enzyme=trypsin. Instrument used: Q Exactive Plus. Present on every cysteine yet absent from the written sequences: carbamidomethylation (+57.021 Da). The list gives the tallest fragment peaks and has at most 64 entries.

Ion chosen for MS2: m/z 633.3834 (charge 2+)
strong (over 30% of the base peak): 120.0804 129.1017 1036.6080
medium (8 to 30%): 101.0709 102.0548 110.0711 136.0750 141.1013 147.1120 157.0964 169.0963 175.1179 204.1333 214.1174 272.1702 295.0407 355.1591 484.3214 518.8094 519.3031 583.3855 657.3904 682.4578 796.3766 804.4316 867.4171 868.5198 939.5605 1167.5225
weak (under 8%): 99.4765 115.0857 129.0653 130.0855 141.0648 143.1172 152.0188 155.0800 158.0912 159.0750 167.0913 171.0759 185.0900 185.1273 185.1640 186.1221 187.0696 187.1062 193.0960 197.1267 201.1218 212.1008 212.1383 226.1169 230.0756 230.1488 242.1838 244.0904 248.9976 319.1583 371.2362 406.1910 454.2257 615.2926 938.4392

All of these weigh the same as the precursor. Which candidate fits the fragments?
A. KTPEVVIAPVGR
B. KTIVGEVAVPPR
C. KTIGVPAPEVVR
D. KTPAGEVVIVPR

Option D, KTPAGEVVIVPR. Matched b and y ions stand at 5 for A, 5 for B, 4 for C and 11 for D.

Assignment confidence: firm
Peaks accounted for: 175.1179: y1, 272.1702: y2, 371.2362: y3, 484.3214: y4, 583.3855: y5, 682.4578: y6, 868.5198: y8, 939.5605: y9, 1036.6080: y10, 518.8094: y10 2+, 230.1488: b2, 158.0912: y1-NH3, 212.1383: b2-H2O, 226.1169: int. PAG, 355.1591: int. PAGE, 454.2257: int. PAGEV, 102.0548: imm(E)